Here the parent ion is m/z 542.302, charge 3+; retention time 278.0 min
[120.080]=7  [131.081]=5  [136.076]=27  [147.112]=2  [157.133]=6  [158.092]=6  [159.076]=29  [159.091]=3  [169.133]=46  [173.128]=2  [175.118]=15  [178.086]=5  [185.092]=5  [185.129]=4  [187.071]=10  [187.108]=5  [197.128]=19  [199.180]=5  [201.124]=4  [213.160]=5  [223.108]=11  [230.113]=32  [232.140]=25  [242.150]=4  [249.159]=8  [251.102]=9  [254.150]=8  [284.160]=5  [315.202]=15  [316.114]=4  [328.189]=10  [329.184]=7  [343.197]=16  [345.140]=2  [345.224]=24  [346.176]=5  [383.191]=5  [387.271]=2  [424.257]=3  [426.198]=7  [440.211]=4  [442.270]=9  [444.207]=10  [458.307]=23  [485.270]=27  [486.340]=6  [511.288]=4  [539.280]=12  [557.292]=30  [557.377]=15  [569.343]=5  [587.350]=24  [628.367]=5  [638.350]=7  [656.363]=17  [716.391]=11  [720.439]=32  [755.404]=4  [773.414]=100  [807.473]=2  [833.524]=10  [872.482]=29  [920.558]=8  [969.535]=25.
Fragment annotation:
y7: 773.41
internal VP-CO: 169.13
b3: 230.11
b6: 557.29
y8: 872.48
b2: 159.08
y9++: 485.27
y9: 969.54
y2: 232.14
y5: 587.35
y3: 345.22
y4: 458.31
internal VP: 197.13
b7: 656.36
b4: 343.20
y1: 175.12
a4: 315.20
b6-H2O: 539.28
y6: 716.39
internal IVD: 328.19
internal GE: 187.07
internal PVG: 254.15
b7-H2O: 638.35
internal AI-CO: 157.13
y1-NH3: 158.09
y5-H2O: 569.34
internal PVGE: 383.19
a7: 628.37
a2: 131.08
internal IV: 213.16
internal GAI: 242.15
internal GEE: 316.11
y7-H2O: 755.40
internal AI: 185.13
b5-H2O: 424.26
Call: TGAIVDVPVGEELLGR
Match confidence: confident
Alternative assignments: none
PTMs: none
Share of listed intensity explained: 73%
Source protein: ATP synthase subunit alpha (TRIADDRAFT_63713, B3RR48)
Residues: 35-50
Observed mass: 1623.884 Da
Order not shown by the fragments: T1-G2, V5-D6

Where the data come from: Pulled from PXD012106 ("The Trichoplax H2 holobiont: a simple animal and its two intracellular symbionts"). The sample under study is from Trichoplax sp. H2. The sample: material: whole animals. Digest: trypsin. For these measurements the instrument was Q Exactive and fragmentation was done by HCD.